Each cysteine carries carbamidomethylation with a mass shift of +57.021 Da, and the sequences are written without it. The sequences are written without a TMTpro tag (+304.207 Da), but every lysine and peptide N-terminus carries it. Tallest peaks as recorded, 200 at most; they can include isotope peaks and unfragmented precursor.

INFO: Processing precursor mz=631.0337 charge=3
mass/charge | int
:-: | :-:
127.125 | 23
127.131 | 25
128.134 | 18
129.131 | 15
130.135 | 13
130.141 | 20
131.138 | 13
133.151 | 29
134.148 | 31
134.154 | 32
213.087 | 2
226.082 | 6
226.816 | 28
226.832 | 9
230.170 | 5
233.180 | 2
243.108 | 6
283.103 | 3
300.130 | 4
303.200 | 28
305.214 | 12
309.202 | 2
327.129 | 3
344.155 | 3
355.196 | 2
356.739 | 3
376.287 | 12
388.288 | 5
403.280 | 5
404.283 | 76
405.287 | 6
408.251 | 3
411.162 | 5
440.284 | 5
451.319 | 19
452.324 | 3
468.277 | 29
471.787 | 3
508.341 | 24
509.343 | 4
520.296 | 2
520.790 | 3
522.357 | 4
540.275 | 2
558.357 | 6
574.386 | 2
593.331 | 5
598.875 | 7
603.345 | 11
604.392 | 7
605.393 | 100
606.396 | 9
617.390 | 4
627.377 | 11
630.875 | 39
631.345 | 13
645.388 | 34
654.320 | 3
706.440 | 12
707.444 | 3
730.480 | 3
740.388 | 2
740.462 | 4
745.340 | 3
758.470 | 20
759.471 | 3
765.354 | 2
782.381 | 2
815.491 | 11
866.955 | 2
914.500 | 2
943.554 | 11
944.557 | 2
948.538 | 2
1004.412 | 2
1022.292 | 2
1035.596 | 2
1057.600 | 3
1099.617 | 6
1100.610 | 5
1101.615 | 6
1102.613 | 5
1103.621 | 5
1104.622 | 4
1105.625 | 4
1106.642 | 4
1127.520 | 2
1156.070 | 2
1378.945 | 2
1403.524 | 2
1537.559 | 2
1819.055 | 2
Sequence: VPGSIGQNQTPGK
Posterior probability: 99%
PTMs: only the fixed ones
Elemental formula: C70[13C]14H141N19[15N]4O25
Calculated mass: 1890.0820 Da
Explained intensity: 70%
Observed mass: 1890.079 Da
Order taken from the database: P2-G3
Annotation: 605.393 y3; 404.283 b1; 645.388 b4; 134.154 tag reporter; 134.148 tag reporter; 133.151 tag reporter; 303.200 y3++; 127.131 tag reporter; 508.341 y2; 127.125 tag reporter; 758.470 b5; 130.141 tag reporter; 451.319 y1; 128.134 tag reporter; 129.131 tag reporter; 130.135 tag reporter; 131.138 tag reporter; 706.440 y4; 305.214 whole tag; 376.287 a1; 815.491 b6; 627.377 b4-H2O; 943.554 b7; 606.396 y3 M+1; 558.357 b3; 243.108 QN internal; 405.287 b1 M+1; 509.343 y2 M+1; 740.462 b5-H2O; 300.130 GQN internal; 617.390 a4; 344.155 NQT internal; 452.324 y1 M+1; 1057.600 b8; 759.471 b5 M+1; 730.480 a5; 707.444 y4 M+1; 540.275 PGSIGQ internal; 355.196 PGSI internal; 948.538 y6; 944.557 b7 M+1

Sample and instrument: The sample was digested using trypsin. Tandem mass spectra were obtained on Orbitrap Fusion Lumos.